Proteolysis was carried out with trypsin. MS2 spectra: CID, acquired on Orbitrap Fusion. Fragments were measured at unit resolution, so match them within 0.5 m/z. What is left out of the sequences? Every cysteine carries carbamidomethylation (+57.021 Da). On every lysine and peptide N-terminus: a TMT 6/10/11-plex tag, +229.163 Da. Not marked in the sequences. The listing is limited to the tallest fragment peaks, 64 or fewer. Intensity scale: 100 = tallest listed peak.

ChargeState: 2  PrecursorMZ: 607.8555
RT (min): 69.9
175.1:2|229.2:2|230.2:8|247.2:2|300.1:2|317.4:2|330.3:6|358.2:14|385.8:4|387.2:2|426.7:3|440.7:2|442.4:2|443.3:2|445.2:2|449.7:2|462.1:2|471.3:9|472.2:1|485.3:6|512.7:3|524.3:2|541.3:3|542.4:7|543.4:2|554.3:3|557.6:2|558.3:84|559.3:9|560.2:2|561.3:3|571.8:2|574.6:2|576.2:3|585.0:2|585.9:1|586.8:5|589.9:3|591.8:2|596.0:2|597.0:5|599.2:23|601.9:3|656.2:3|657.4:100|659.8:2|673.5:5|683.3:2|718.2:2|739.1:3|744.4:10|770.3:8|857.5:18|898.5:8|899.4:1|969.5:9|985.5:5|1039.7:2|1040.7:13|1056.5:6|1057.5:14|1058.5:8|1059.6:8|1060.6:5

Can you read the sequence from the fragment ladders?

Converting the precursor at m/z 607.8555 (2+) to neutral mass gives 1213.696 Da.

From a start of water plus a proton (19.018), the y ions read from the C-terminal end:
y1 175.1: +156.1 = R
y? 558.3: +383.2 = a gap of unknown composition
y? 673.5: +115.2 = D
y? 744.4: +70.9 = A
y? 857.5: +113.1 = L/I
From the final y ion to the whole peptide (MH+): 357.2 = Q with the terminal +229.16

Reading from the N-terminal end, the b series starts at a proton (1.007):
b1 358.2: +357.2 = Q with the terminal +229.16
b2 471.3: +113.1 = L/I
b3 542.4: +71.1 = A
b4 657.4: +115.0 = D
b5 770.3: +112.9 = L/I
b6 898.5: +128.2 = Q
b7 969.5: +71.0 = A
b8 1040.7: +71.2 = A
Last b ion to MH+ minus water: 156.0 = R

The matched peptide reads QLADLQAAR and has a calculated mass of 1213.698 Da. The masses do not tell L from I, so that choice is not read from the ladders.

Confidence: very high
Fragment matches:
m/z 175.1: y1
m/z 229.2: y2-17
m/z 330.3: a1
m/z 358.2: b1
m/z 471.3: b2
m/z 472.2: b2 iso1
m/z 541.3: y5-17
m/z 542.4: b3
m/z 543.4: b3 iso1
m/z 558.3: y5
m/z 559.3: y5 iso1
m/z 599.2: precursor-18^2
m/z 657.4: b4
m/z 673.5: y6
m/z 744.4: y7
m/z 770.3: b5
m/z 857.5: y8
m/z 898.5: b6
m/z 899.4: b6 iso1
m/z 969.5: b7
m/z 1040.7: b8